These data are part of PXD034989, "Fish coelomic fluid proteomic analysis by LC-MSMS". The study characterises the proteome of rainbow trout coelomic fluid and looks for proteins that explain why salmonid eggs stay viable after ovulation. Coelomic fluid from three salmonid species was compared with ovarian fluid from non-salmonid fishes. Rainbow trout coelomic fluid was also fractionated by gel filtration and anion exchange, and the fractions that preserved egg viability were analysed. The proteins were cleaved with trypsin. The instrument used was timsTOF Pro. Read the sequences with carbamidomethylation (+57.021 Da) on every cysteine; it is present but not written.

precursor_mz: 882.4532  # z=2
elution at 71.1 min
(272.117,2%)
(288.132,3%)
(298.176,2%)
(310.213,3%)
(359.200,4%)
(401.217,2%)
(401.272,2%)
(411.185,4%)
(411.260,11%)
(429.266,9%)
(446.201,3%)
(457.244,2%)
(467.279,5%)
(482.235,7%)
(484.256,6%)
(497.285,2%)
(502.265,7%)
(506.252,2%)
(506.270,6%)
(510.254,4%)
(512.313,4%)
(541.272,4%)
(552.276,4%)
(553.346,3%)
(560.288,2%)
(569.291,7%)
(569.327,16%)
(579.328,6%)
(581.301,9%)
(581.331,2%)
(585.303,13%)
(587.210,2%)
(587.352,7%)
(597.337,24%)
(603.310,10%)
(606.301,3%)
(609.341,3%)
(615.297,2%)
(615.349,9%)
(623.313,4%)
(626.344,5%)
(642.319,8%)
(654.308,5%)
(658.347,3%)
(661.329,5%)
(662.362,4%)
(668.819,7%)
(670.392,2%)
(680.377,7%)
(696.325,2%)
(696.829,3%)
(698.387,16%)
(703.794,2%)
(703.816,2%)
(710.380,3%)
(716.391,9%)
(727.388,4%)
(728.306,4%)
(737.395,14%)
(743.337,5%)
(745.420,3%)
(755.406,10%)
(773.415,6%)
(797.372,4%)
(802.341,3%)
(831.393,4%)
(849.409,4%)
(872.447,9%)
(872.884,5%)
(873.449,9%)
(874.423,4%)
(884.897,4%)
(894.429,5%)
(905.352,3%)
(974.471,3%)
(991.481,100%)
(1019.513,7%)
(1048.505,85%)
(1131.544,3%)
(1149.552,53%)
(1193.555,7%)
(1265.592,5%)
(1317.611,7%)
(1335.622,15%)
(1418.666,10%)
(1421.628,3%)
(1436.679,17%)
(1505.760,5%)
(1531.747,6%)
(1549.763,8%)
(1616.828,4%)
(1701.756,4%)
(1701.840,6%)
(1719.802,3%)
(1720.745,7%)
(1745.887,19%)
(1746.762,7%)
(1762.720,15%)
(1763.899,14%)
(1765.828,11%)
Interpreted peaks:
482.235 → y4
581.301 → y5
696.325 → y6
797.372 → y7
894.429 → y8
991.481 → y9
1048.505 → y10
1149.552 → y11
1335.622 → y12
1436.679 → y13
1549.763 → y14
429.266 → b4
615.349 → b5
716.391 → b6
773.415 → b7
974.471 → y9-NH3
1131.544 → y11-H2O
1317.611 → y12-H2O
1418.666 → y13-H2O
1531.747 → y14-H2O
310.213 → b3-H2O
411.260 → b4-H2O
597.337 → b5-H2O
698.387 → b6-H2O
755.406 → b7-H2O
401.272 → a4
587.352 → a5
745.420 → a7
873.449 → prec-H2O²⁺
1763.899 → prec
288.132 → internal TW
401.217 → internal ITW
411.185 → internal PPTD
446.201 → internal TWTG
502.265 → internal TITW
510.254 → internal PPTDV
ID: ITITWTGPPTDVSGYR
Reliability: 99%
Modifications: none
Intensity explained: 59%
Cleavages seen: 11 of 15
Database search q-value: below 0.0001